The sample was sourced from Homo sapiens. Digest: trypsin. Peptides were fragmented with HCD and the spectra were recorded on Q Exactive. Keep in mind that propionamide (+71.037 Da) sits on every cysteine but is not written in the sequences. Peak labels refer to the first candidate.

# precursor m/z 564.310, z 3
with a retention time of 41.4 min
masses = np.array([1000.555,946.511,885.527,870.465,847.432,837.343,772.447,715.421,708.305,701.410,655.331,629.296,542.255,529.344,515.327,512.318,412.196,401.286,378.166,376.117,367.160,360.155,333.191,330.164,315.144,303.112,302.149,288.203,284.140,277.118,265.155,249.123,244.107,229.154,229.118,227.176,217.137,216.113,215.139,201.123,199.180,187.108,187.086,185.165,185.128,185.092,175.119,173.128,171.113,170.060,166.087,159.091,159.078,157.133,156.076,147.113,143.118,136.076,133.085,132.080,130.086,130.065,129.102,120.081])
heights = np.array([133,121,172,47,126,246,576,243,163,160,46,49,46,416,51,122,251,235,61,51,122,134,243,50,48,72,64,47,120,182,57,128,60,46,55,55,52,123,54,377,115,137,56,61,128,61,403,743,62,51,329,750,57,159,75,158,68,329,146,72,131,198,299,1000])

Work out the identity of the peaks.
y1 +R at 175.119 | y2 +L at 288.203 | y3 +L at 401.286 | y4 +Q at 529.344 | y5 +W at 715.421 | y6 +G at 772.447 | y7 +I at 885.527 | y8 +D at 1000.555 | b2 +TV at 201.123 | y4-NH3 at 512.318 | a2 at 173.128 | int. IG-CO at 143.118 | int. IG at 171.113 | int. LL-CO at 199.180 | int. TL at 215.139 | int. GW-CO at 216.113 | int. LL at 227.176 | int. LD at 229.118 | int. GW at 244.107 | int. FE-CO at 249.123 | int. FE at 277.118 | int. WQ at 315.144 | int. TLD at 330.164 | int. FET-H2O at 360.155 | int. FET at 378.166 | F immonium at 120.081 | W immonium at 159.091

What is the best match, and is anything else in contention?
TVFETLDIGWQLLR (99%)

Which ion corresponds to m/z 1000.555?
m/z 1000.555, ion y8, the last 8 residues (DIGWQLLR), charge 1+.

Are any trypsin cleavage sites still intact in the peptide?
There are none.